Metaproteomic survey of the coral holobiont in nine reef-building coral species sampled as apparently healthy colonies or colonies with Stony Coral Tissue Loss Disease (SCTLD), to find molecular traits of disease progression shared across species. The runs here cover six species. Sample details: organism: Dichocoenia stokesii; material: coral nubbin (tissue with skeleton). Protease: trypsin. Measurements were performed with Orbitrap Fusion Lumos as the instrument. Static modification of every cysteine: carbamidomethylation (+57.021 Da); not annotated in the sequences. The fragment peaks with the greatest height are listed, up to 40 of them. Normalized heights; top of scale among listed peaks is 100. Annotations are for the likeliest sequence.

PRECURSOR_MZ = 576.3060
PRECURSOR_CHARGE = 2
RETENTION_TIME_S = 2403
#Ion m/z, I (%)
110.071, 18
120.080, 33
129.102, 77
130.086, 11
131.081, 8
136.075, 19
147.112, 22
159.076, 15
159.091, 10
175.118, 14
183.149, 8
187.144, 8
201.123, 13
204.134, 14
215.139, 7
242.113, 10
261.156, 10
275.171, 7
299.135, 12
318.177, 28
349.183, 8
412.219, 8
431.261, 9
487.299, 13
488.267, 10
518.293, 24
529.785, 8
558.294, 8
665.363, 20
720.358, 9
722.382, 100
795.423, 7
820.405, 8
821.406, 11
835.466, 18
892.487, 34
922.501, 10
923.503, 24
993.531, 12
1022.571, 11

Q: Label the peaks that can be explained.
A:
y1+ +K 147.112
y2+ +G 204.134
y3+ +G 261.156
y4+ +G 318.177
y5+ +I 431.261
y6+ +S 518.293
y7+ +F 665.363
y8+ +G 722.382
y9+ +L 835.466
y10+ +G 892.487
y11+ +T 993.531
b2+ +GT 159.076
y1-H2O+ 129.102
y1-NH3+ 130.086
y11-H2O++ 488.267
b3-H2O+ 242.113
b4-H2O+ 299.135
b5-H2O+ 412.219
a2+ 131.081
int(SI) 201.123
F immonium 120.080

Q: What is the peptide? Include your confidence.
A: GTTGLGFSIGGGK [99%]

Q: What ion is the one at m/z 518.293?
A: The annotation at m/z 518.293 is y6+, which stands for the last 6 residues (SIGGGK), charge 1+.